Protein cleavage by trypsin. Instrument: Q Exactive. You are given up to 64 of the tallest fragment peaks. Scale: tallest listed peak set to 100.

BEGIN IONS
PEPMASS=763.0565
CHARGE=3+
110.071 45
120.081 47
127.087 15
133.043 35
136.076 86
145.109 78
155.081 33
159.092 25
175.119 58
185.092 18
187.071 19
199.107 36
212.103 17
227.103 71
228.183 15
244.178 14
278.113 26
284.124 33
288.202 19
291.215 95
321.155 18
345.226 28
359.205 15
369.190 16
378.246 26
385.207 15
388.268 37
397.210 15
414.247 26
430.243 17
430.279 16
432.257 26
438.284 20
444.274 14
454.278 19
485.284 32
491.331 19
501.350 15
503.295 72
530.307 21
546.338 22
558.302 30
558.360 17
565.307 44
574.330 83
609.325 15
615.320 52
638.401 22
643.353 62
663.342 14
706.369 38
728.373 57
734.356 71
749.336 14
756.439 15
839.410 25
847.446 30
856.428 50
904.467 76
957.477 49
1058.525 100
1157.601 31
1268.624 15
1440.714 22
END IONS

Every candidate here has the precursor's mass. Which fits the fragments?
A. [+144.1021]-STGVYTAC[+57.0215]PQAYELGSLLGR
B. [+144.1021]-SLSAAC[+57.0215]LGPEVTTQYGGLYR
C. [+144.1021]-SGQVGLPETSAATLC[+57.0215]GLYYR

B, sequence [+144.1021]-SLSAAC[+57.0215]LGPEVTTQYGGLYR.

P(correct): 99%
Peak labels: {"175.119": "y1", "565.307": "y5", "728.373": "y6", "856.428": "y7", "957.477": "y8", "1058.525": "y9", "1157.601": "y10", "1440.714": "y13", "345.226": "b2", "432.257": "b3", "503.295": "b4", "574.330": "b5", "734.356": "b6", "847.446": "b7", "904.467": "b8", "321.155": "y2-NH3", "839.410": "y7-NH3", "1268.624": "y11-H2O", "414.247": "b3-H2O", "485.284": "b4-H2O", "546.338": "a5", "706.369": "a6", "127.087": "int. GP-CO", "155.081": "int. GP", "199.107": "int. PE-CO", "227.103": "int. PE", "278.113": "int. YGG", "284.124": "int. GPE", "397.210": "int. LGPE", "133.043": "C(cam) immonium", "136.076": "Y immonium", "145.109": "cleaved tag"}